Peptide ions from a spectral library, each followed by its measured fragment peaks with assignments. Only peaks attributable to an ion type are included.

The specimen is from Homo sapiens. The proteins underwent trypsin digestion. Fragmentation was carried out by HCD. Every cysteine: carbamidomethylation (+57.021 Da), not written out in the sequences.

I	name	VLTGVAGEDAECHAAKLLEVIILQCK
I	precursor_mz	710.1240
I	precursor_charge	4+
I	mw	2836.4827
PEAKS
129.102 <100> "y1-H2O";
185.164 <89> "a2";
213.159 <42> "b2";
110.071 <36> "immonium H";
258.143 <29> "internal TGV";
1184.600 <28> "y21²⁺";
661.368 <27> "y5";
548.283 <25> "y4";
774.451 <25> "y6";
1149.080 <24> "y20²⁺";
307.142 <23> "y2";
215.138 <22> "internal LT";
1002.563 <20> "y8";
243.133 <15> "internal LE";
873.522 <15> "y7";
1056.049 <12> "y18²⁺";
228.133 <12> "internal GVA";
1115.650 <11> "y9";
435.199 <11> "y3";
998.539 <9> "y17²⁺";
418.173 <8> "y3-NH3";
329.180 <7> "internal TGVA";
417.189 <7> "y3-H2O";
353.217 <7> "b4-H2O";
1228.733 <7> "y10";
314.205 <6> "b3";
371.227 <6> "b4";
342.201 <5> "internal LEV";
1356.824 <3> "y11";
455.287 <3> "internal LLEV";
1498.908 <3> "y13";
452.284 <2> "b5-H2O";
1427.855 <2> "y12"
Estimated confidence: 0.99